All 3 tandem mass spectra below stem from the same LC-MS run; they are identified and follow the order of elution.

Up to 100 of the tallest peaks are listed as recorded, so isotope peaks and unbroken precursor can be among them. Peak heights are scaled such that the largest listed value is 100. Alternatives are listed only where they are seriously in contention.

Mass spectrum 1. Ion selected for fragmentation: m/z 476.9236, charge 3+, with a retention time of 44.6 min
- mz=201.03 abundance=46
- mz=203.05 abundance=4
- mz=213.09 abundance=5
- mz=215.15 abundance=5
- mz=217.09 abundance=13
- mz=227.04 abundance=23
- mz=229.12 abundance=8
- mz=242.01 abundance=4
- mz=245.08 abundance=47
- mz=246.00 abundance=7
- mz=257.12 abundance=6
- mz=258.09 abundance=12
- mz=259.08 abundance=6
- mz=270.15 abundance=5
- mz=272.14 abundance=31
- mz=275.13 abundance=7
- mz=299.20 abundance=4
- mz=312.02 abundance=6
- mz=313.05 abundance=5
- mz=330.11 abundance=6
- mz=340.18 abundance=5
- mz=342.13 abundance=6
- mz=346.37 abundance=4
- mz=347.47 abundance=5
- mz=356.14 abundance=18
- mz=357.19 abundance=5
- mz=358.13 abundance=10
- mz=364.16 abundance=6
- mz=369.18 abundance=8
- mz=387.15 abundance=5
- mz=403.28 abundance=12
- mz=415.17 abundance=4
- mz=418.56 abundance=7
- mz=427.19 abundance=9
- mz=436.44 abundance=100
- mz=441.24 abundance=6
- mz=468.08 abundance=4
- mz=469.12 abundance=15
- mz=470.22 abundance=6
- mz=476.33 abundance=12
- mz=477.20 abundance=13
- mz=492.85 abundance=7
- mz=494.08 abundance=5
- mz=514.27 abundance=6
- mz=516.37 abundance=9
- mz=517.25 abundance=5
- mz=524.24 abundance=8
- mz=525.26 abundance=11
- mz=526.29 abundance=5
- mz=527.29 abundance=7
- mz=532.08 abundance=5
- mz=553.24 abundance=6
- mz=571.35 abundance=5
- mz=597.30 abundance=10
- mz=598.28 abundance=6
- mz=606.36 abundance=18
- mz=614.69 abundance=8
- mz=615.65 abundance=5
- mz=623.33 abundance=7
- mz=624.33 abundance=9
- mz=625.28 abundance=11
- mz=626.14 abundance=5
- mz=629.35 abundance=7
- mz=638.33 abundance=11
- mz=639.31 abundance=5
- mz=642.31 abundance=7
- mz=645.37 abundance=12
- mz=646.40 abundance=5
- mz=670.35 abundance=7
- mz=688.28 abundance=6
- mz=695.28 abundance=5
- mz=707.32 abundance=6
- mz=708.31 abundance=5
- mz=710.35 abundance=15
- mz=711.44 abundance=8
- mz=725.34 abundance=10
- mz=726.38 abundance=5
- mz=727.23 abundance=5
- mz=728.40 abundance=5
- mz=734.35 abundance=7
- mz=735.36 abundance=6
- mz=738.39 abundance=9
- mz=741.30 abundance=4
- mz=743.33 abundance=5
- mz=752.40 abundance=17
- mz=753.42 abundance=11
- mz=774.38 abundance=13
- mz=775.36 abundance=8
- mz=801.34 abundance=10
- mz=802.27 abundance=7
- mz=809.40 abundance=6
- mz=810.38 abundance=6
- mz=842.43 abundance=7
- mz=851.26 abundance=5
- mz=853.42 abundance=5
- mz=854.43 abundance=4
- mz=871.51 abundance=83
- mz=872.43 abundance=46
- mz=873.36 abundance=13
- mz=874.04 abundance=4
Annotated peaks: 275.13 = y2 +QK | 403.28 = y3 +K | 516.37 = y4 +I | 645.37 = y5 +E | 774.38 = y6 +E | 871.51 = y7 +P | 436.44 = y7 2+ | 201.03 = b2 +SI | 330.11 = b3 +E | 258.09 = y2-NH3 | 427.19 = b4-H2O or y7-H2O 2+ | 646.40 = y5 isotope | 775.36 = y6 isotope | 872.43 = y7 isotope
Best candidate: SIEDIPEEIKQK
Match confidence: 0.99
Other possibilities: none in contention
Explained intensity: 34% | Backbone bonds with an ion: 8 of 11 | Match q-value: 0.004 | Order not shown by the fragments: S1-I2, D4-I5, Q11-K12

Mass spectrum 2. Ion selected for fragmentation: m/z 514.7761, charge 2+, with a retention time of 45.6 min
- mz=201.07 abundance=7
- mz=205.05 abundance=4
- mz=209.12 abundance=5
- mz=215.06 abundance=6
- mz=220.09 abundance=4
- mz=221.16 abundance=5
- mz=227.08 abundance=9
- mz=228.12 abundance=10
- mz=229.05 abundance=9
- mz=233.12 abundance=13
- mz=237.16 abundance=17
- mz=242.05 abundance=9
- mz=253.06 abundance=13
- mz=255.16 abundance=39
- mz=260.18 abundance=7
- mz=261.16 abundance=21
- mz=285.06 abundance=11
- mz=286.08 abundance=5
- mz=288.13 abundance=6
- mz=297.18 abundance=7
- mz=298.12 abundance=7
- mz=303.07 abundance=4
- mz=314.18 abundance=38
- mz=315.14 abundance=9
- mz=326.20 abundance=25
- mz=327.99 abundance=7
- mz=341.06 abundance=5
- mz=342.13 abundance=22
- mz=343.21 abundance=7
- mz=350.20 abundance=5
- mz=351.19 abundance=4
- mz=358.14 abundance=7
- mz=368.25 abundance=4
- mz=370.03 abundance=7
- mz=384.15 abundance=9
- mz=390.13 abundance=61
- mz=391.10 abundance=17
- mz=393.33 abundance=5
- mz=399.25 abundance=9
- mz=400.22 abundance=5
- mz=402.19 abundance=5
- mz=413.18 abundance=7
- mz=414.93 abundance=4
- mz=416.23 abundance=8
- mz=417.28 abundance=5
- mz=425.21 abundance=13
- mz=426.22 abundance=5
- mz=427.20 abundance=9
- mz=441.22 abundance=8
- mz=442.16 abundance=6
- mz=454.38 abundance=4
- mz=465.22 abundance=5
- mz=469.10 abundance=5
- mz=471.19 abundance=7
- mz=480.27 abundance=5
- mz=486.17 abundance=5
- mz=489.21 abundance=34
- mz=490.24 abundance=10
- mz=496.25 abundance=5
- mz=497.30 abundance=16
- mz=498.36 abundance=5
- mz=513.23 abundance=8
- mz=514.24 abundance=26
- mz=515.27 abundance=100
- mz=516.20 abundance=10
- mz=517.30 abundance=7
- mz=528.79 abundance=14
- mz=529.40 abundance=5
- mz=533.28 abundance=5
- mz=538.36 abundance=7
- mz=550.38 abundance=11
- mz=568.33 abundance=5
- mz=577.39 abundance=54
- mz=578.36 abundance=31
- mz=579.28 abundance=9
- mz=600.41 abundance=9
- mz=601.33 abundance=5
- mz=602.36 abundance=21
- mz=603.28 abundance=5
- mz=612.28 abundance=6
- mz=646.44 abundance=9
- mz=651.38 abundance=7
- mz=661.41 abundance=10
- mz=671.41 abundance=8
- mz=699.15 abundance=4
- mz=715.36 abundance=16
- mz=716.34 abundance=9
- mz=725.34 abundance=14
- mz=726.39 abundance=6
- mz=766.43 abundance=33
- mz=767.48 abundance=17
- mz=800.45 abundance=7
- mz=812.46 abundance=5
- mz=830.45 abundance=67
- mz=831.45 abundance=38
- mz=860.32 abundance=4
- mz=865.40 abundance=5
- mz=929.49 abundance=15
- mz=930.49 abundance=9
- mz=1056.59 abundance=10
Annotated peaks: 253.06 = y2 +M(+15.99)S | 390.13 = y3 +H | 489.21 = y4 +V | 602.36 = y5 +I | 715.36 = y6 +L | 358.14 = y6 2+ | 830.45 = y7 +D | 929.49 = y8 +V | 465.22 = y8 2+ | 314.18 = b3 +VVD | 427.20 = b4 +L | 471.19 = y4-H2O | 812.46 = y7-H2O | 391.10 = y3 isotope | 490.24 = y4 isotope | 603.28 = y5 isotope | 716.34 = y6 isotope | 831.45 = y7 isotope | 930.49 = y8 isotope
Best candidate: VVDLIVHM(+15.99)S
Match confidence: 0.99
Other possibilities: none in contention
Explained intensity: 31% | Backbone bonds with an ion: 7 of 8 | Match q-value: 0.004 | Order not shown by the fragments: M8-S9

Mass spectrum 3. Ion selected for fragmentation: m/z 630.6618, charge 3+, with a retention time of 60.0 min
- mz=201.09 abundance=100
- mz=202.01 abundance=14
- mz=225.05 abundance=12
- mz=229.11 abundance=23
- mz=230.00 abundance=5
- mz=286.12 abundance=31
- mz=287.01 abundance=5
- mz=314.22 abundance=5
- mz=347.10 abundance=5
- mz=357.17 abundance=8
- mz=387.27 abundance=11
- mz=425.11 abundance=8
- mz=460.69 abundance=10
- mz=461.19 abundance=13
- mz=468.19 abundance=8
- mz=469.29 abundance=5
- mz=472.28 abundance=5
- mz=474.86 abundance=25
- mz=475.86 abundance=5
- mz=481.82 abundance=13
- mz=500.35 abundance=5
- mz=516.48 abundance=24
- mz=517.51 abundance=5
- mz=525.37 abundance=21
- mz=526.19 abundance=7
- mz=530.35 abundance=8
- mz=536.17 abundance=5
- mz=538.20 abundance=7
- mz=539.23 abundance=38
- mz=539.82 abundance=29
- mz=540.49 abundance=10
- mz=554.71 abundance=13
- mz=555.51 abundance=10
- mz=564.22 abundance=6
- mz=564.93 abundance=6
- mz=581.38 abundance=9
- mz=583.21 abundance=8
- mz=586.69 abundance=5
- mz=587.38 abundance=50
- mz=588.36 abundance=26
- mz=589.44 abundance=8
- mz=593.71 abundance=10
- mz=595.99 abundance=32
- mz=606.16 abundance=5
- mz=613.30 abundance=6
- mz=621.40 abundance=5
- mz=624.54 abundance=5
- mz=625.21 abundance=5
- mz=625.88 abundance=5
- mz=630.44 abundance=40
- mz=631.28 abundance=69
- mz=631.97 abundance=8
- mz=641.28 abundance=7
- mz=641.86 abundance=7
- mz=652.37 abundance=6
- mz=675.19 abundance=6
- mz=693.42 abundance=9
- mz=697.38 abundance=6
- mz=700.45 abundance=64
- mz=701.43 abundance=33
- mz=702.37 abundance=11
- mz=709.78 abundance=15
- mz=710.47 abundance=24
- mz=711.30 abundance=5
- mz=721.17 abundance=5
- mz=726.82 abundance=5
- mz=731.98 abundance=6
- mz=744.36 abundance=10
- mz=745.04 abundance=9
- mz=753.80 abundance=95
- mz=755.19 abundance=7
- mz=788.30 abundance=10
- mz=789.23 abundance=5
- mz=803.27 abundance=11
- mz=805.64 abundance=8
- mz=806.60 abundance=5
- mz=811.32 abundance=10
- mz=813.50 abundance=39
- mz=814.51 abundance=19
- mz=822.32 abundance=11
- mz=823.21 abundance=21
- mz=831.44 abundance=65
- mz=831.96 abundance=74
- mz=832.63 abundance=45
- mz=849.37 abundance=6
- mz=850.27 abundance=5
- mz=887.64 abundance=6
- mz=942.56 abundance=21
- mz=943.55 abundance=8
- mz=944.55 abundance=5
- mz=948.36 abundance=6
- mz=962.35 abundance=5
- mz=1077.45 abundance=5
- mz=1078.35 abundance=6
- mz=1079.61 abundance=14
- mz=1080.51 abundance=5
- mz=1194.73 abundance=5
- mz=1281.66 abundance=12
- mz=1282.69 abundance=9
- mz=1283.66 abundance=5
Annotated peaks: 387.27 = y3 +VLR | 587.38 = y5 +AE | 700.45 = y6 +L | 813.50 = y7 +I | 942.56 = y8 +E | 1079.61 = y9 +H | 540.49 = y9 2+ | 1194.73 = y10 +D | 1281.66 = y11 +S | 641.28 = y11 2+ | 709.78 = y12 2+ +H | 753.80 = y13 2+ +S | 803.27 = y14 2+ +V | 831.44 = y15 2+ +G | 554.71 = y15 3+ | 229.11 = b2 +DL | 286.12 = b3 +G | 472.28 = b5 +VS | 811.32 = b8 +HSD | 948.36 = b9 +H | 474.86 = b9 2+ | 1077.45 = b10 +E | 539.23 = b10 2+ | 595.99 = b11 2+ +I | 652.37 = b12 2+ +L | 201.09 = a2 | 357.17 = a4 | 701.43 = y6 isotope | 814.51 = y7 isotope | 943.55 = y8 isotope | 1080.51 = y9 isotope | 1282.69 = y11 isotope
Best candidate: DLGVSHSDHEILAEVLR
Match confidence: 0.99
Other possibilities: none in contention
Explained intensity: 50% | Backbone bonds with an ion: 12 of 16 | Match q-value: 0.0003 | Order not shown by the fragments: D1-L2, A13-E14, V15-R17

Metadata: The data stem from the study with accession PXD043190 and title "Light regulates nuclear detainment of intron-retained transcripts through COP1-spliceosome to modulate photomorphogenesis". The sample was obtained from Arabidopsis thaliana. The study asks how light and the E3 ligase COP1 control intron retention and nuclear detainment of intron-retained transcripts through the spliceosome during Arabidopsis seedling photomorphogenesis. For this proteomics part, tagged dominant cop1-6 suppressor proteins (DCS1–DCS6) were immunoprecipitated from overexpression lines, and co-purified proteins were identified to define the DCS interactomes and their links to the spliceosome. Enzyme used for proteolysis: trypsin. The instrument in this experiment was Orbitrap Fusion; ions were fragmented by HCD. MS2 resolution: low (0.5 m/z tolerance).